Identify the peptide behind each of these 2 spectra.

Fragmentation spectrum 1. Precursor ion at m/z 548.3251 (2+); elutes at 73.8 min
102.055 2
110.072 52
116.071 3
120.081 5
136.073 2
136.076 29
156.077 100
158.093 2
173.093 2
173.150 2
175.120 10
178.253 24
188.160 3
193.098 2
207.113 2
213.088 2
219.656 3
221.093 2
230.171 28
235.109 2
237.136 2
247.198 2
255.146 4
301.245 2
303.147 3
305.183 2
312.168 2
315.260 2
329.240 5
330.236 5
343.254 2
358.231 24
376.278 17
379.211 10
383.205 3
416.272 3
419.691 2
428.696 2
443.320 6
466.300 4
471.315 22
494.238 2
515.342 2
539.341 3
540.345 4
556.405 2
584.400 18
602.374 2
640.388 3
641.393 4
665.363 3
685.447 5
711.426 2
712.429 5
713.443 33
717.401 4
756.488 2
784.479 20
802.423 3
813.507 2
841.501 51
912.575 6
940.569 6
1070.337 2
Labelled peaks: 156.077 [y1], 255.146 [y2], 312.168 [y3], 383.205 [y4], 358.231 [b1], 471.315 [b2], 584.400 [b3], 713.443 [b4], 784.479 [b5], 841.501 [b6], 940.569 [b7], 237.136 [y2-H2O], 494.238 [y5-H2O], 330.236 [a1], 443.320 [a2], 556.405 [a3], 685.447 [a4], 756.488 [a5], 813.507 [a6], 912.575 [a7], 102.055 [imm. E], 110.072 [imm. H], 230.171 [whole tag]
Hits:
  [TMT6plex]-QLLEAGVH (confidence 99%)

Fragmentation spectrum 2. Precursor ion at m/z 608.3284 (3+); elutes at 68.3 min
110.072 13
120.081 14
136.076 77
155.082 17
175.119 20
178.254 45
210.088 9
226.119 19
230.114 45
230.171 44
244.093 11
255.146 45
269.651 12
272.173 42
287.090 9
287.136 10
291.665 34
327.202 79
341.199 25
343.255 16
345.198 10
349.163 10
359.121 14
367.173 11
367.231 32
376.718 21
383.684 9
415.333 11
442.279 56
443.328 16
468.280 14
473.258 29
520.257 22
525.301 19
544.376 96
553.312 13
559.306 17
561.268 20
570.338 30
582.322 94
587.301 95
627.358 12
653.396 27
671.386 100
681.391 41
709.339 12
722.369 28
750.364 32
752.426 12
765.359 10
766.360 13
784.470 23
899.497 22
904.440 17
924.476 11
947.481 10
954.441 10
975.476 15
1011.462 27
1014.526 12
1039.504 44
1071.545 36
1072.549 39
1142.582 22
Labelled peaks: 175.119 [y1], 272.173 [y2], 442.279 [y4], 570.338 [y5], 671.386 [y6], 784.470 [y7], 899.497 [y8], 1014.526 [y9], 1071.545 [y10], 1142.582 [y11], 367.231 [b1], 468.280 [b2], 525.301 [b3], 582.322 [b4], 291.665 [b4 2+], 681.391 [b5], 341.199 [b5 2+], 752.426 [b6], 376.718 [b6 2+], 924.476 [b8], 1039.504 [b9], 520.257 [b9 2+], 255.146 [y2-NH3], 553.312 [y5-NH3], 653.396 [a5], 230.114 [int TQ], 244.093 [int AGD], 287.136 [int TQG], 359.121 [int AGDD], 110.072 [imm. H], 230.171 [whole tag], 1072.549 [y10 iso1]
Hits:
  [TMT6plex]-HTGGVAGDDITQGLPR (confidence 99%)

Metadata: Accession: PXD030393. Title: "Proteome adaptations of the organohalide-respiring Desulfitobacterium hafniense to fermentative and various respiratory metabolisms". Sample origin: Desulfitobacterium hafniense DCB-2. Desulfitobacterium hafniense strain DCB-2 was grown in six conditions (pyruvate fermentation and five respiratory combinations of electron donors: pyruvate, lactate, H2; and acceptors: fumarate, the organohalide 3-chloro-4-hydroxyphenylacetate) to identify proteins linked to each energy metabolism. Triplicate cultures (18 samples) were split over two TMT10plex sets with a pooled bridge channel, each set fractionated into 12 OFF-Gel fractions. Conditions of this sample: strain: DCB-2; material: cells; extract: OFF-Gel peptide fraction; fraction: 04. Digested with trypsin. Fragmentation by HCD; spectra measured on Orbitrap Fusion Lumos.